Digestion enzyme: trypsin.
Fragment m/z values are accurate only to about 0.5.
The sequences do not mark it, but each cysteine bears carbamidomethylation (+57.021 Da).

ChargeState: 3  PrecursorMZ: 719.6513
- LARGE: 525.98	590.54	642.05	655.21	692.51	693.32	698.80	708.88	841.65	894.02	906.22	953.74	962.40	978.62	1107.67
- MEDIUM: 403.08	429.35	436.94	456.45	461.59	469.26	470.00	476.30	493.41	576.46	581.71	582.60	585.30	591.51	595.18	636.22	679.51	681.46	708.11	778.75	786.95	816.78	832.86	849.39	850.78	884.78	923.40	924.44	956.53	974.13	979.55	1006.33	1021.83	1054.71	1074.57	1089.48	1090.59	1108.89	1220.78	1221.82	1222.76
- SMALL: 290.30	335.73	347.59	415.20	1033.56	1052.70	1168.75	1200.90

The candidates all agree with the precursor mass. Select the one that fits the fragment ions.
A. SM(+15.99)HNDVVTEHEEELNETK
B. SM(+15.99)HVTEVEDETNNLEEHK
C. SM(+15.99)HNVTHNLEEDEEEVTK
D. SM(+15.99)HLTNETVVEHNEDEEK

Best fit: C

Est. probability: 0.99
Labelled peaks:
962.40 → y16++
590.54 → b10++
642.05 → y16+++
906.22 → b15++
978.62 → y8
1107.67 → y9
525.98 → b9++
655.21 → b11++
841.65 → b14++
469.26 → b4-NH3 or b8++
849.39 → y7
884.78 → y15-H2O++
585.30 → b5
476.30 → y4
979.55 → y8 13C
1220.78 → y10
786.95 → y13++
1006.33 → b17++
1033.56 → b9-NH3